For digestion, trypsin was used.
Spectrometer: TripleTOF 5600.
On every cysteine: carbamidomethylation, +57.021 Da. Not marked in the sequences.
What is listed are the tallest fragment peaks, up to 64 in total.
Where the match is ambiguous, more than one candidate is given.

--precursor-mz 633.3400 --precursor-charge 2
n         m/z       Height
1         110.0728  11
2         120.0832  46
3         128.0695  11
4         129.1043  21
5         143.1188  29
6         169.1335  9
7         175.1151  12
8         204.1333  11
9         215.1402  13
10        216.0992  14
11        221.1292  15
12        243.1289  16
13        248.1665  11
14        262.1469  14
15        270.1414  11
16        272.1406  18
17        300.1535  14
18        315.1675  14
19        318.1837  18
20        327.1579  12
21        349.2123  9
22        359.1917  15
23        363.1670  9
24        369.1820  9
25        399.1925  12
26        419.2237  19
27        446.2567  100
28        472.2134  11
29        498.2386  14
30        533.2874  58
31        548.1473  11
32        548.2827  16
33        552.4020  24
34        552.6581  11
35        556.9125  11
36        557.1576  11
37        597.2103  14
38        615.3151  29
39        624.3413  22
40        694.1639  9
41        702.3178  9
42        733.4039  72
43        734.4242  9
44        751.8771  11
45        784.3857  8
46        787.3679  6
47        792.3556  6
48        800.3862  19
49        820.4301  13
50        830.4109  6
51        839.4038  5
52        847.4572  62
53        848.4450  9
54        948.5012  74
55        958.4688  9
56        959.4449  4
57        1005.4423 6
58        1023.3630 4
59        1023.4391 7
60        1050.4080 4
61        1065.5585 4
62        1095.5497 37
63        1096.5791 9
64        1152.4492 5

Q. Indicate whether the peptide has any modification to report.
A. None.

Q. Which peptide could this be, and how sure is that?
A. GIFTNVTSPTTK (0.99)

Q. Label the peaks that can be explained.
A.
120.0832 imm. F
143.1188 a2
300.1535 internal PTT
318.1837 b3
349.2123 y3
419.2237 b4
446.2567 y4
533.2874 y5
548.2827 y10^2+
615.3151 b6-17
624.3413 p-18^2+
733.4039 y7
820.4301 b8
830.4109 y8-17
847.4572 y8
948.5012 y9
1095.5497 y10

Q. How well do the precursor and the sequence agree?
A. The calculated m/z equals 633.3404; accordingly, the error equals -0.7 ppm.

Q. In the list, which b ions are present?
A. b3, b4 and b8.